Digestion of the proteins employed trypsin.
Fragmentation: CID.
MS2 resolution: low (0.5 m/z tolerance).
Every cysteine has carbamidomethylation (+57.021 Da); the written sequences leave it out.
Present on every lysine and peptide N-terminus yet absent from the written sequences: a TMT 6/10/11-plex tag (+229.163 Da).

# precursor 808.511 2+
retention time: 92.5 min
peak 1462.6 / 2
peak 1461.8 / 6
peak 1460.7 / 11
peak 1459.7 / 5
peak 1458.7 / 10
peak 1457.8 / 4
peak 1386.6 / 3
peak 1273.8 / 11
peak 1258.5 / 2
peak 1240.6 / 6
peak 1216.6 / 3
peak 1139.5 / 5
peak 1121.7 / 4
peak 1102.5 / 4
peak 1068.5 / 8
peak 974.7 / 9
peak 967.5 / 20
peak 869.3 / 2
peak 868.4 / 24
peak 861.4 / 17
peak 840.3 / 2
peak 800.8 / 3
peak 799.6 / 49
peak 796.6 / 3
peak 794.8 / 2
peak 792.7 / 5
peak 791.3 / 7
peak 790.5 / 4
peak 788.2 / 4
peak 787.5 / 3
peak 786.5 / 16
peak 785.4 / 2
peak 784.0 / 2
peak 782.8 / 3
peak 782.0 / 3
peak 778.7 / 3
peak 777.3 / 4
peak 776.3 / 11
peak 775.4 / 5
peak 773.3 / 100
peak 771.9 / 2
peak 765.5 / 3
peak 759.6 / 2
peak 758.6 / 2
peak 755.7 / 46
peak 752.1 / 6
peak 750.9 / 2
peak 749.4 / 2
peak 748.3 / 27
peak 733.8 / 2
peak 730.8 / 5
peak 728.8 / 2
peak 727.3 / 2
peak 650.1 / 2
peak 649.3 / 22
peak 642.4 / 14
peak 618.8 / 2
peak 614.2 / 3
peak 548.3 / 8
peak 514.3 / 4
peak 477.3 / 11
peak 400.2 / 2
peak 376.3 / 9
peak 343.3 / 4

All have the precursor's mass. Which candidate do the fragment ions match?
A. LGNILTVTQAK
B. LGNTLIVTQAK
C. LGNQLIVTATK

The answer is LGNQLIVTATK, option C. Match counts for b and y ions: 9 for A, 10 for B and 20 for C.

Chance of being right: 99%
Marked peaks:
b1 343.3
y1 376.3
b2 400.2
y2 477.3
b3 514.3
y3 548.3
a4 614.2
b4 642.4
y4 649.3
y4+i 650.1
a5 727.3
y5 748.3
y5+i 749.4
b5 755.7
parent-H2O²⁺ 799.6
y6 861.4
b6 868.4
b6+i 869.3
b7 967.5
y7 974.7
b8 1068.5
y8 1102.5
b9-H2O 1121.7
b9 1139.5
y9 1216.6
b10 1240.6
y10 1273.8